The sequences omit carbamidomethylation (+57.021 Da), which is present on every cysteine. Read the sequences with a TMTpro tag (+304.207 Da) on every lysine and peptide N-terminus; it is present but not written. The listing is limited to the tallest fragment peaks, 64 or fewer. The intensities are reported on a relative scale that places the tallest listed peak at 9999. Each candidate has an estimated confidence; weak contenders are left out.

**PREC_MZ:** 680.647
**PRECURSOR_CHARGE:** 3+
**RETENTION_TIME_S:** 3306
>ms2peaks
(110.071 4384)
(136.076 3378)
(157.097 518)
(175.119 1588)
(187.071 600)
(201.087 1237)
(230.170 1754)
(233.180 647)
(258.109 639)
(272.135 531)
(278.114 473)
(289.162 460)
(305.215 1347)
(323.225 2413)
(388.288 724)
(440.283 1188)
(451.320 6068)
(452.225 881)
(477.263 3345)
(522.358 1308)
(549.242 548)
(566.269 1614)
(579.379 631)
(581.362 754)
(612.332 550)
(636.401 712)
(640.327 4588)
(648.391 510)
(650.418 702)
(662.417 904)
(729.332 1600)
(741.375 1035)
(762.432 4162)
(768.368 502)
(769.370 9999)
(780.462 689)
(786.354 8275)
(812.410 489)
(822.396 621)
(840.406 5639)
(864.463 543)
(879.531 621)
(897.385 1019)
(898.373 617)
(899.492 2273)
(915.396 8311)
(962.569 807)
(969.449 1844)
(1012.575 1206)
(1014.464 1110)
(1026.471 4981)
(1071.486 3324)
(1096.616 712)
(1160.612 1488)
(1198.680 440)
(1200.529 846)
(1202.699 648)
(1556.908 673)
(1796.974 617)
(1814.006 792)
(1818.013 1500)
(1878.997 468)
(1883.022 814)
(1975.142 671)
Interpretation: GDYEAEGVEGYNYNR [99%]
Explained intensity: 63%
Bonds covered: 13 of 14
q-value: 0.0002
Source protein: Angiotensin-converting enzyme 2 (Ace2, Q5EGZ1)
Protein positions: 205-219
Organism: Rattus norvegicus
Measured neutral mass: 2038.919 Da
Fragment annotation: 136.076 Y immonium; 157.097 internal-GV; 175.119 y1+; 187.071 internal-EG; 201.087 internal-EA; 258.109 internal-AEG; 272.135 y2-NH3+; 278.114 internal-YN; 289.162 y2+; 305.215 intact tag; 452.225 y3+; 477.263 b2+; 549.242 y4-NH3+; 566.269 y4+; 612.332 a3+; 640.327 b3+; 729.332 y5+; 741.375 a4+; 769.370 b4+; 786.354 y6+; 812.410 a5+; 822.396 b5-H2O+; 840.406 b5+; 897.385 y7-H2O+; 898.373 y7-NH3+; 915.396 y7+; 969.449 b6+; 1014.464 y8+; 1026.471 b7+; 1071.486 y9+; 1200.529 y10+
Likely co-fragmented peptide: ETLNHLM[+15.9949]VEQAK (3+), giving 451.320 y1+; 522.358 y2+; 648.391 b3+; 650.418 y3+; 762.432 b4+; 899.492 b5+; 1012.575 b6+

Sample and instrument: Sample: Rattus norvegicus. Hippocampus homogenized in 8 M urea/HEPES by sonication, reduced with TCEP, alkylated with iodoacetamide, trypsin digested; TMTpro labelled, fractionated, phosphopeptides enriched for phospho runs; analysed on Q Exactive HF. Conditions of this sample: material: hippocampus; time: young adult (8 weeks old at start); tmt mix: ethanol gavage and water gavage rats; fraction: 3. enzyme=trypsin. Instrument: Q Exactive HF.